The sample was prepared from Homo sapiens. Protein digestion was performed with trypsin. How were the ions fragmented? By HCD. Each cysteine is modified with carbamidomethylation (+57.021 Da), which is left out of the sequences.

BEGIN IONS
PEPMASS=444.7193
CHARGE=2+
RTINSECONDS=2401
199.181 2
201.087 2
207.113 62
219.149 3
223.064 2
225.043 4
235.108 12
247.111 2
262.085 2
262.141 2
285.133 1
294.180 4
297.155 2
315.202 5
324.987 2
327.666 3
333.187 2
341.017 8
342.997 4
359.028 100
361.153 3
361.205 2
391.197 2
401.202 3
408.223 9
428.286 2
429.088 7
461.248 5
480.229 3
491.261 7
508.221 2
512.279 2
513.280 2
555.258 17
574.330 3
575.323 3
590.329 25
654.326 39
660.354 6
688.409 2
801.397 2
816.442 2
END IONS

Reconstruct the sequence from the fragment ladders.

Precursor m/z 444.7193, charge 2+, neutral mass 887.424 Da.

y ions, from the C-terminus, starting at water plus a proton (19.018):
y2 294.180: +275.162 = a gap (could be F + K, in either order)
y3 408.223: +114.043 = N
y4 555.258: +147.035 = M(+15.99)
y5 654.326: +99.068 = V
y6 801.397: +147.071 = F
MH+ exceeds the last y ion by 87.03, corresponding to S

These steps get as far as SFVM(+15.99)N(275.162 Da), leaving the gaps open.

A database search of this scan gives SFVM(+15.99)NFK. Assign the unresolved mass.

Gap 275.162 -> FK (275.163)
Calculated mass 887.421 Da; observed 887.424 Da.

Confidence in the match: confident, 99%
Fragment ions: a2 (207.113), b2 (235.108), VM(+15.99) internal (247.111), M(+15.99)N internal (262.085), y2 (294.180), y5 2+ (327.666), VM(+15.99)N internal (361.153), y3-NH3 (391.197), y6 2+ (401.202), y3 (408.223), y4-CH4SO (491.261), FVM(+15.99)N internal (508.221), y4 (555.258), y5-CH4SO (590.329), y5 (654.326), y6 (801.397)